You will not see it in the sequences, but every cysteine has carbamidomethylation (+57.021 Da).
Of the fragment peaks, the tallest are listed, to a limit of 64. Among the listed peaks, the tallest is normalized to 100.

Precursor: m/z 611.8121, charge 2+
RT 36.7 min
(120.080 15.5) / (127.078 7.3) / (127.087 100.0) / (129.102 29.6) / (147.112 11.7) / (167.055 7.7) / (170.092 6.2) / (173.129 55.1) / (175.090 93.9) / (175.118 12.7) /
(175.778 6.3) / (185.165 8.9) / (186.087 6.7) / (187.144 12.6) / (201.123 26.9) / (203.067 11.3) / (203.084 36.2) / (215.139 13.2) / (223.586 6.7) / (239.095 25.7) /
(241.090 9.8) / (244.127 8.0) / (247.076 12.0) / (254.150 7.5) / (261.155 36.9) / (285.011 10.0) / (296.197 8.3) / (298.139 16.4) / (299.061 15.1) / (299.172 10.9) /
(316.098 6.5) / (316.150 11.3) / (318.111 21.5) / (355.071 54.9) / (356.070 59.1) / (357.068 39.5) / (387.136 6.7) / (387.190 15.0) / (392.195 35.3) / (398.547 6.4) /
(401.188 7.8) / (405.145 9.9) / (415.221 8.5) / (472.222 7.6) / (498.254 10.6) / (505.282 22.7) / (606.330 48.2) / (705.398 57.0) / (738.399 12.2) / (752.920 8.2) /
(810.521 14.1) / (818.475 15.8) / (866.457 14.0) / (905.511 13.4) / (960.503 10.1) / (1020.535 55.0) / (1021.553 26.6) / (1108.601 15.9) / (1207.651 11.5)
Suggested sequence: AMDSLVTLMNK (confidence 0.99)
Calculated monoisotopic mass: 1221.6097 Da | Share of listed intensity explained: 43% | Cleavages seen: 9 of 10 | Measured neutral mass: 1221.610 Da | Order taken from the database: A1-M2
Labelled peaks:
(120.080 15.5) n/a / (127.078 7.3) n/a / (127.087 100.0) n/a / (129.102 29.6) y1-H2O / (147.112 11.7) y1 / (167.055 7.7) n/a / (170.092 6.2) n/a / (173.129 55.1) n/a / (175.090 93.9) a2 / (175.118 12.7) n/a /
(175.778 6.3) n/a / (185.165 8.9) n/a / (186.087 6.7) n/a / (187.144 12.6) n/a / (201.123 26.9) n/a / (203.067 11.3) n/a / (203.084 36.2) b2 / (215.139 13.2) n/a / (223.586 6.7) n/a / (239.095 25.7) n/a /
(241.090 9.8) n/a / (244.127 8.0) y2-NH3 / (247.076 12.0) n/a / (254.150 7.5) n/a / (261.155 36.9) y2 / (285.011 10.0) n/a / (296.197 8.3) n/a / (298.139 16.4) int DSL-H2O / (299.061 15.1) n/a / (299.172 10.9) n/a /
(316.098 6.5) n/a / (316.150 11.3) int DSL / (318.111 21.5) b3 / (355.071 54.9) n/a / (356.070 59.1) n/a / (357.068 39.5) n/a / (387.136 6.7) b4-H2O / (387.190 15.0) n/a / (392.195 35.3) y3 / (398.547 6.4) n/a /
(401.188 7.8) n/a / (405.145 9.9) b4 / (415.221 8.5) int DSLV / (472.222 7.6) n/a / (498.254 10.6) n/a / (505.282 22.7) y4 / (606.330 48.2) y5 / (705.398 57.0) y6 / (738.399 12.2) n/a / (752.920 8.2) n/a /
(810.521 14.1) n/a / (818.475 15.8) y7 / (866.457 14.0) n/a / (905.511 13.4) y8 / (960.503 10.1) n/a / (1020.535 55.0) y9 / (1021.553 26.6) n/a / (1108.601 15.9) n/a / (1207.651 11.5) n/a

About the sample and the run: enzyme=trypsin. Fragment spectra were generated by HCD and measured on Q Exactive HF.